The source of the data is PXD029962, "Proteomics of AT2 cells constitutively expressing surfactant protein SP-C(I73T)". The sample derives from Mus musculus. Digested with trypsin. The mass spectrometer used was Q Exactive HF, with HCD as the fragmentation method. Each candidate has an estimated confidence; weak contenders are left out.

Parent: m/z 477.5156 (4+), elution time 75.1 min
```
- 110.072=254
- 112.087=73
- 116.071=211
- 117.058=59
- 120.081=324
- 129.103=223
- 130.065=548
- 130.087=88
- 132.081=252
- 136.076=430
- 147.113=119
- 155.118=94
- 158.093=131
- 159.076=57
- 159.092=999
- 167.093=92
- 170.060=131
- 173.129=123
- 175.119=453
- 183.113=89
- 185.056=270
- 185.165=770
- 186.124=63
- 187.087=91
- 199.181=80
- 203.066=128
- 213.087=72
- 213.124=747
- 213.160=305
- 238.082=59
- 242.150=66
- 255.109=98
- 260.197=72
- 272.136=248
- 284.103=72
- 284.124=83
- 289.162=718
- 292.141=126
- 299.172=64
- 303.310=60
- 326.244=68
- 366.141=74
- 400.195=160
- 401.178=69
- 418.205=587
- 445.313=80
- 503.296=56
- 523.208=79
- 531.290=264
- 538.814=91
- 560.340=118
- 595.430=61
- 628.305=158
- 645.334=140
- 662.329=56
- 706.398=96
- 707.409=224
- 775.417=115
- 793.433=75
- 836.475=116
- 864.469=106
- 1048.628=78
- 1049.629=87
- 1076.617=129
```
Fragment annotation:
- 175.12: y1
- 289.16: y2
- 418.21: y3
- 531.29: y4
- 645.33: y5
- 213.16: b2
- 326.24: b3
- 595.43: b5
- 503.30: b9(2+)
- 1076.62: b10
- 538.81: b10(2+)
- 158.09: y1-17
- 272.14: y2-17
- 400.20: y3-18
- 401.18: y3-17
- 628.31: y5-17
- 185.17: a2
- 1048.63: a10
- 159.08: internal SA
- 110.07: imm. H
- 112.09: imm. R-17
- 159.09: imm. W
- 1049.63: a10 iso1
Sequence: LVLIRHGESAWNLENR
Confidence: 99%
Formula: C84H135N27O24
Theoretical neutral mass: 1906.0173 Da
Explained intensity: 50%
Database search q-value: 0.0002
From protein: Phosphoglycerate mutase 1 (Pgam1, Q9DBJ1)
Observed mass: 1906.033 Da